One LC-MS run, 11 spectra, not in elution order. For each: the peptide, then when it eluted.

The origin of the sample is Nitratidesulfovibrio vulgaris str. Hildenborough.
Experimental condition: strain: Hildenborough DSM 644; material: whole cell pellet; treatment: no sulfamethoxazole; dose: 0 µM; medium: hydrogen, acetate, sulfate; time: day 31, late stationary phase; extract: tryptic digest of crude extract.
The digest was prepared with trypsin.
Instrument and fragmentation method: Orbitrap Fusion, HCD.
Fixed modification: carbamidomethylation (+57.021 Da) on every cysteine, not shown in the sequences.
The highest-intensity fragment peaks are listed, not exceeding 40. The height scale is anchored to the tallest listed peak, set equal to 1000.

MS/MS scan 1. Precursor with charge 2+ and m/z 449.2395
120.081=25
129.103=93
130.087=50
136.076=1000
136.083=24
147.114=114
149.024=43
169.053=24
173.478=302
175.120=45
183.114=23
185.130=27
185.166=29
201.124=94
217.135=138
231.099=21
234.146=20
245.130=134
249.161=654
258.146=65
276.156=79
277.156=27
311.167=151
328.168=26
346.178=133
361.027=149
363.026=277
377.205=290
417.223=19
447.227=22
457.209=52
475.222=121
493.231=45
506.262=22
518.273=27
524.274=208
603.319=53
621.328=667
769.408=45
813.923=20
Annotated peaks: 147.114 [y1 +K], 276.156 [y2 +E], 377.205 [y3 +T], 524.274 [y4 +F], 621.328 [y5 +P], 311.167 [y5^2], 277.156 [b2 +YL], 129.103 [y1-H2O], 130.087 [y1-NH3], 258.146 [y2-H2O], 506.262 [y4-H2O], 603.319 [y5-H2O], 249.161 [a2], 217.135 [internal-PF-CO], 231.099 [internal-TE], 245.130 [internal-PF], 328.168 [internal-PFT-H2O], 346.178 [internal-PFT], 475.222 [internal-PFTE], 120.081 [Imm-F], 136.076 [Imm-Y]
ID: YLPFTEK - 99%
Elution time: 46.9 minutes

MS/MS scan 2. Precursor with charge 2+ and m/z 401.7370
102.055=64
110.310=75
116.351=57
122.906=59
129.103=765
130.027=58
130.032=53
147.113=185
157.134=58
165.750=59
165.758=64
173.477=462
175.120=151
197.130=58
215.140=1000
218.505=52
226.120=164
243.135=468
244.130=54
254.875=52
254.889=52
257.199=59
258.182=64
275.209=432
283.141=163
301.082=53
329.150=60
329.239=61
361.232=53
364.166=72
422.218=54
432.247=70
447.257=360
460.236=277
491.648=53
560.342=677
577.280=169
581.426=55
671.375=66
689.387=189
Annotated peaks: 147.113 [y1 +K], 275.209 [y2 +K], 447.257 [y4 +GD], 560.342 [y5 +I], 689.387 [y6 +E], 243.135 [b2 +LE], 129.103 [y1-H2O], 257.199 [y2-H2O], 258.182 [y2-NH3], 671.375 [y6-H2O], 215.140 [a2], 244.130 [internal-DK], 102.055 [Imm-E]
ID: LEIGDKK - 99%
Elution time: 39.9 minutes

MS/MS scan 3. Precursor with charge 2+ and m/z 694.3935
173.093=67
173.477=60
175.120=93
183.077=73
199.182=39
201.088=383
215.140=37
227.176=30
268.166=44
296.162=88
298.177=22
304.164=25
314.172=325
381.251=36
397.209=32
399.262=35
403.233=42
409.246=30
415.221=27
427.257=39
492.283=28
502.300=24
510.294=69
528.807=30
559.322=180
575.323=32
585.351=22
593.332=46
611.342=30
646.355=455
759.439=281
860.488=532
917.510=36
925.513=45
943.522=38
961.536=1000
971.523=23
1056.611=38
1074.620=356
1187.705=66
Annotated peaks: 175.120 [y1 +R], 304.164 [y2 +E], 403.233 [y3 +V], 502.300 [y4 +V], 559.322 [y5 +G], 646.355 [y6 +S], 759.439 [y7 +L], 860.488 [y8 +T], 961.536 [y9 +T], 1074.620 [y10 +L], 1187.705 [y11 +L], 201.088 [b2 +EA], 314.172 [b3 +L], 427.257 [b4 +L], 943.522 [y9-H2O], 1056.611 [y10-H2O], 528.807 [y10-H2O^2], 585.351 [y11-H2O^2], 183.077 [b2-H2O], 296.162 [b3-H2O], 409.246 [b4-H2O], 510.294 [b5-H2O], 611.342 [b6-H2O], 173.093 [a2], 399.262 [a4], 199.182 [internal-LL-CO], 215.140 [internal-LT], 227.176 [internal-LL]
ID: EALLTTLSGVVER - 99%
Elution time: 84.9 minutes

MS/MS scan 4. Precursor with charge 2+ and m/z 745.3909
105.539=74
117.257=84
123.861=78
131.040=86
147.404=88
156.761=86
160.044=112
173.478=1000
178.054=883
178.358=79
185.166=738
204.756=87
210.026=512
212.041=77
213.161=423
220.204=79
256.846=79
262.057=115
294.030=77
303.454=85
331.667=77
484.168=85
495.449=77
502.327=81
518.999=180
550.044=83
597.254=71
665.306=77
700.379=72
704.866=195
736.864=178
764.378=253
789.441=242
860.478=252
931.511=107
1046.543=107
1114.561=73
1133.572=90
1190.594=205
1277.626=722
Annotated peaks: 502.327 [y4], 789.441 [y7 +TAD], 860.478 [y8 +A], 931.511 [y9 +A], 1046.543 [y10 +D], 1133.572 [y11 +S], 1190.594 [y12 +G], 1277.626 [y13 +S], 213.161 [b2 +IV], 185.166 [a2]
ID: IVSGSDAATADLLEK - 99%
Elution time: 46.6 minutes

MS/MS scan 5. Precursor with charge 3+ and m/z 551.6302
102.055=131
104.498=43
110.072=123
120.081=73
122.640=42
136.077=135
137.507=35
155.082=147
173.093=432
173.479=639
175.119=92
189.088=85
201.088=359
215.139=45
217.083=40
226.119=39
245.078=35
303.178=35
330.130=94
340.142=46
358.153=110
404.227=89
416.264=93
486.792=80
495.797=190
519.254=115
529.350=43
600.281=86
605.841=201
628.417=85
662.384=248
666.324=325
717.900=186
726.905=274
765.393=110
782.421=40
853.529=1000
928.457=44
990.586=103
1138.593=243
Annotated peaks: 175.119 [y1 +R], 303.178 [y3 +AG], 416.264 [y4 +L], 529.350 [y5 +I], 628.417 [y6 +V], 853.529 [y8 +PQ], 990.586 [y9 +H], 495.797 [y9^2], 605.841 [y11^2 +GY], 662.384 [y12^2 +L], 726.905 [y13^2 +E], 201.088 [b2 +AE], 330.130 [b3 +E], 717.900 [y13-H2O^2], 782.421 [y14-H2O^2], 173.093 [a2], 226.119 [internal-PQ], 358.153 [internal-GYH], 102.055 [Imm-E], 110.072 [Imm-H], 136.077 [Imm-Y]
ID: AEELGYHPQVILAGR - 99%
Apparently also in the isolation window: ICNKPLYVFDQTR (3+, m/z 551.95): 404.227 [y3], 519.254 [y4], 666.324 [y5], 765.393 [y6], 928.457 [y7], 1138.593 [y9]
Elution time: 85.9 minutes

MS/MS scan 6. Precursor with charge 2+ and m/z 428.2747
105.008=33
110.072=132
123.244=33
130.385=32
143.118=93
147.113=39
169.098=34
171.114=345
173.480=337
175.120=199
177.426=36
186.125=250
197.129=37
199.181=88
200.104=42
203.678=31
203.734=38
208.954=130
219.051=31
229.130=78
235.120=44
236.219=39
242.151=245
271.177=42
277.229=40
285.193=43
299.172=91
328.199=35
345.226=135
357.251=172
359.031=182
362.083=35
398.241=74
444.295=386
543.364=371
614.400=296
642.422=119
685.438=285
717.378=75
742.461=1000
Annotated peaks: 175.120 [y1 +R], 345.226 [y3 +VA], 444.295 [y4 +V], 543.364 [y5 +V], 614.400 [y6 +A], 685.438 [y7 +A], 742.461 [y8 +G], 171.114 [b2 +IG], 242.151 [b3 +A], 229.130 [y2-NH3], 328.199 [y3-NH3], 143.118 [a2], 200.104 [internal-GAA], 299.172 [internal-GAAV]
ID: IGAAVVVAR - 99%
Elution time: 34.1 minutes

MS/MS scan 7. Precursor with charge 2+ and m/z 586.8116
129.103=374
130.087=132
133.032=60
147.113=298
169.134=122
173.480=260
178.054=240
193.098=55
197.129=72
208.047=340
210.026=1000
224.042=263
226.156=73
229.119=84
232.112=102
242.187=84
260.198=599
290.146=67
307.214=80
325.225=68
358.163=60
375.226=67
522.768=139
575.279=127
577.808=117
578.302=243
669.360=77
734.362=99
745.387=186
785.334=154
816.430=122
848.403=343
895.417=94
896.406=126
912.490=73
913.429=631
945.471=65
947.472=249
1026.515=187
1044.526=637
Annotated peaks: 147.113 [y1 +K], 260.198 [y2 +L], 375.226 [y3 +D], 734.362 [y6 +TEE], 848.403 [y7 +N], 947.472 [y8 +V], 1044.526 [y9 +P], 522.768 [y9^2], 226.156 [b2 +KP], 325.225 [b3 +V], 669.360 [b6 +NTE], 913.429 [b8 +ED], 1026.515 [b9 +L], 129.103 [y1-H2O], 130.087 [y1-NH3], 242.187 [y2-H2O], 307.214 [b3-H2O], 895.417 [b8-H2O], 896.406 [b8-NH3], 577.808 [precursor-H2O^2], 578.302 [precursor-NH3^2], 169.134 [internal-PV-CO], 197.129 [internal-PV], 229.119 [internal-DL], 358.163 [internal-EDL]
ID: KPVNTEEDLK - 99%
Elution time: 32.6 minutes

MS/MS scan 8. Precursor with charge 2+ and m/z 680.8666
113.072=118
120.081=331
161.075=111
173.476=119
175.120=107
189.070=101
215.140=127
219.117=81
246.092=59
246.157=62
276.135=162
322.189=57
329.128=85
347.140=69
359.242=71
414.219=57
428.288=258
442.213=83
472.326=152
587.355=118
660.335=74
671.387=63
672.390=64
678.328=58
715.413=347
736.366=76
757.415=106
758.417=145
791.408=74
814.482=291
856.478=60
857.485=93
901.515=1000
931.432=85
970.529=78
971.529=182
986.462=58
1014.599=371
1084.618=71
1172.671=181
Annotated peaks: 175.120 [y1 +R], 246.157 [y2 +A], 359.242 [y3 +L], 472.326 [y4 +I], 587.355 [y5 +D], 715.413 [y6 +Q], 814.482 [y7 +V], 901.515 [y8 +S], 1014.599 [y9 +L], 1172.671 [y11 +GT], 189.070 [b2 +GM], 246.092 [b3 +G], 347.140 [b4 +T], 329.128 [b4-H2O], 442.213 [b5-H2O], 161.075 [a2], 215.140 [internal-TL]
ID: GMGTLSVQDILAR - 99%
Apparently also in the isolation window: AGFLNVDVDPLAK (2+, m/z 679.87): 276.135 [b3], 428.288 [y4], 757.415 [y7], 856.478 [y8], 970.529 [y9]
Elution time: 85.2 minutes

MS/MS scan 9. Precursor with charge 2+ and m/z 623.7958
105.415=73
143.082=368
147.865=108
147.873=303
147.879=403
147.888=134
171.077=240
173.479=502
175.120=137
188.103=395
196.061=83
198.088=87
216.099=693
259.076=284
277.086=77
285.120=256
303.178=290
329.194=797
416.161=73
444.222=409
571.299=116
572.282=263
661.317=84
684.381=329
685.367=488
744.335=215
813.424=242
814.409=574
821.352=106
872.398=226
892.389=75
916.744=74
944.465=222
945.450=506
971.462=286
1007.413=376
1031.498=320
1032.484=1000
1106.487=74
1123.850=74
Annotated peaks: 175.120 [y1 +R], 329.194 [y3 +GP], 571.299 [y5 +QN], 684.381 [y6 +I], 813.424 [y7 +E], 944.465 [y8 +M], 1031.498 [y9 +S], 216.099 [b2 +NT], 198.088 [b2-H2O], 285.120 [b3-H2O], 416.161 [b4-H2O], 188.103 [a2]
ID: NTSMEIQNGPR - 99%
Apparently also in the isolation window: AAVDACIDEER (2+, m/z 624.78): 143.082 [b2], 661.317 [y5], 821.352 [y6], 892.389 [y7], 1007.413 [y8], 1106.487 [y9]
Elution time: 23.3 minutes

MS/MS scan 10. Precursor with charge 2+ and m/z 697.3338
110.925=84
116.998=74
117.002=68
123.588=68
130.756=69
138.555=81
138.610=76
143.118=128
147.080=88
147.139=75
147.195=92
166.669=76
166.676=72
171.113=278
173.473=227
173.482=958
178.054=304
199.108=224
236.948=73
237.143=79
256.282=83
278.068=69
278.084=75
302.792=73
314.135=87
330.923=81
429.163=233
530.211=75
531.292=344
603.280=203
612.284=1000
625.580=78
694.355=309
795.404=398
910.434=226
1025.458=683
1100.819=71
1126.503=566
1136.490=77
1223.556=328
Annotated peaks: 531.292 [y5], 694.355 [y6 +Y], 795.404 [y7 +T], 910.434 [y8 +D], 1025.458 [y9 +D], 1126.503 [y10 +T], 1223.556 [y11 +P], 612.284 [y11^2], 171.113 [b2 +GL], 603.280 [y11-H2O^2], 143.118 [a2], 199.108 [internal-PT], 314.135 [internal-PTD], 429.163 [internal-PTDD], 530.211 [internal-PTDDT]
ID: GLPTDDTYGALDR - 99%
Elution time: 43.7 minutes

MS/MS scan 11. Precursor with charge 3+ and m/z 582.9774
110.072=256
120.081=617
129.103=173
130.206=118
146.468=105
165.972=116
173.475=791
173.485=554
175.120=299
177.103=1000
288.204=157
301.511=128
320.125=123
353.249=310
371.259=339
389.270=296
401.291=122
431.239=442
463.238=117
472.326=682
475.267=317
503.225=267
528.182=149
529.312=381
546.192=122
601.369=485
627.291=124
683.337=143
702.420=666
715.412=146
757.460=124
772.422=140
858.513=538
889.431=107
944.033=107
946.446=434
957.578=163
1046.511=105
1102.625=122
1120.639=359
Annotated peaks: 175.120 [y1 +R], 288.204 [y2 +L], 401.291 [y3 +I], 472.326 [y4 +A], 601.369 [y5 +E], 702.420 [y6 +T], 858.513 [y8 +GV], 957.578 [y9 +V], 1120.639 [y10 +Y], 320.125 [b3 +GFD], 627.291 [b6 +VAH], 889.431 [b8 +YV], 946.446 [b9 +G], 1102.625 [y10-H2O], 177.103 [a2], 110.072 [Imm-H], 120.081 [Imm-F]
ID: GFDVAHYVGVTEAILR - 99%
Elution time: 125.4 minutes